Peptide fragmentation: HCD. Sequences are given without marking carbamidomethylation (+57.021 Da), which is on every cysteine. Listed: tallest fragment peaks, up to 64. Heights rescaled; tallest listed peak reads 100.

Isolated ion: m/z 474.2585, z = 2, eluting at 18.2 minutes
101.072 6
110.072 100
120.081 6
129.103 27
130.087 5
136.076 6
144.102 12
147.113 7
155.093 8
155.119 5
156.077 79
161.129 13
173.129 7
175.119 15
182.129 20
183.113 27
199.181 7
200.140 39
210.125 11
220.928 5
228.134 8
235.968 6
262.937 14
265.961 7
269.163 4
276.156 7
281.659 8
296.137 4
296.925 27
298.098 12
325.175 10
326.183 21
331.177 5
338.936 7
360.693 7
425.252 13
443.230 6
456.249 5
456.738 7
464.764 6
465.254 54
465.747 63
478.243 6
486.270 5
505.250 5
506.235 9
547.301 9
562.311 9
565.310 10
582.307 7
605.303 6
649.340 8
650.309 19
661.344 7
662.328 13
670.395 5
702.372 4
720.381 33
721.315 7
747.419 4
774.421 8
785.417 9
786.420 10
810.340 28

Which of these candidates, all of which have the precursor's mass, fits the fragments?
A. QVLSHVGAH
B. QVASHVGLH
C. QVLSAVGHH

QVASHVGLH, candidate B. Match counts for b and y ions: 5 for A, 11 for B and 4 for C.

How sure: 0.99
Ions assigned: 101.072 (a1), 110.072 (immonium H), 156.077 (y1), 200.140 (a2), 210.125 (b2-H2O), 228.134 (b2), 269.163 (y2), 281.659 (y5++), 296.137 (internal ASH), 325.175 (y6++), 326.183 (y3), 331.177 (b7-H2O++), 360.693 (y7++), 425.252 (y4), 465.254 (parent-H2O++), 465.747 (parent-NH3++), 505.250 (b5-H2O), 506.235 (b5-NH3), 562.311 (y5), 605.303 (b6-NH3), 649.340 (y6), 661.344 (b7-H2O), 662.328 (b7-NH3), 702.372 (y7-H2O), 720.381 (y7), 774.421 (b8-H2O)